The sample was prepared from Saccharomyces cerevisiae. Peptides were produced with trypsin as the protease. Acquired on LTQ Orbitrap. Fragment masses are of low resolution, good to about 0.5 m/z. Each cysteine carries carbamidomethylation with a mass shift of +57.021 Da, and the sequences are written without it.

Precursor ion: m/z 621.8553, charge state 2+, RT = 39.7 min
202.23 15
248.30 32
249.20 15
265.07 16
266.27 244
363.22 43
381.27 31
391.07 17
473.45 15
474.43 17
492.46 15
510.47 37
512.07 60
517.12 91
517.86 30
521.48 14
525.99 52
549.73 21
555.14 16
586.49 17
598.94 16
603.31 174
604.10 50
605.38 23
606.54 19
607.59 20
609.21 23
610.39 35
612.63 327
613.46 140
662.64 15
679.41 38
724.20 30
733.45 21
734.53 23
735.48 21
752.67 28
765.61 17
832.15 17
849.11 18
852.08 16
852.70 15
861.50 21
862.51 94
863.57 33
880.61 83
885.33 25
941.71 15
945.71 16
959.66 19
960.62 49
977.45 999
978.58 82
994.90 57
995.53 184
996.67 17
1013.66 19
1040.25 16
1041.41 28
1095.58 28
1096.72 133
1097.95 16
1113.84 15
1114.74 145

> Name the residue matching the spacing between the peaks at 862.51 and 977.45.
The spacing comes out at 114.94. That corresponds to aspartate (D), residue mass 115.03.

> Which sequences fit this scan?
K(+6.02)LDQEIEDLK(+6.02) (confidence 99%)

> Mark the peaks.
266.27: y2
381.27: y3
510.47: y4
603.31: b5-17
605.38: y5-18
612.63: prec-18(2+)
733.45: b6
734.53: y6-18
862.51: b7
880.61: y7
960.62: b8-17
977.45: b8
978.58: b8 iso1
995.53: y8
996.67: y8 iso1

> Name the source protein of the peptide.
Protein CAJ1 (CAJ1, P39101), residues 209 to 218.

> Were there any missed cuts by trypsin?
There are none.

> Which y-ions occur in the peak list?
y2, y3, y4, y7 and y8.